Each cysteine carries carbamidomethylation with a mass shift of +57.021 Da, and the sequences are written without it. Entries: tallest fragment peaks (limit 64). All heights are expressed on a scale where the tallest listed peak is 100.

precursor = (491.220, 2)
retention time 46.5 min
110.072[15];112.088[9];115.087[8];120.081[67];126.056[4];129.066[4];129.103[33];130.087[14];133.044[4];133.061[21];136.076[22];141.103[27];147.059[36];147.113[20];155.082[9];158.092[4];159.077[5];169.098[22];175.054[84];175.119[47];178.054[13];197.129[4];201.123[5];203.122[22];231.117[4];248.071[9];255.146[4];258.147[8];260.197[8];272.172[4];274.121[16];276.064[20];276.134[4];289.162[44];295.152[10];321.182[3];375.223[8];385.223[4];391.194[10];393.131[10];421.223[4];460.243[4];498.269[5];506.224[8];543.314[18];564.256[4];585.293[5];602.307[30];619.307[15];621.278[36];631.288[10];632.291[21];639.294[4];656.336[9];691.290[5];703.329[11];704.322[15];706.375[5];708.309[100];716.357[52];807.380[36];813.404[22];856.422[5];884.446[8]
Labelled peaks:
175.119,y1
564.256,y4
621.278,y5
708.309,y6
807.380,y7
175.054,b1
274.121,b2
158.092,y1-NH3
691.290,y6-NH3
147.059,a1
112.088,imm. R-NH3
133.044,imm. C(cam)
Leading candidate: (carb)-MVSGCQTR [probable, 90%]
Theoretical neutral mass: 980.4168 Da | Matched intensity: 35% | Backbone bonds with an ion: 5 of 7 | From protein: Leucine-rich repeat-containing protein 47 (LRRC47, Q8N1G4) | Location: 245-252 | Protein's organism: Homo sapiens

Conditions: The sample was prepared from Homo sapiens. Experimental condition: strain: HEK293T; material: cells; method: Q Exactive, data-dependent MS/MS. Cleaved with trypsin. Fragmented using HCD.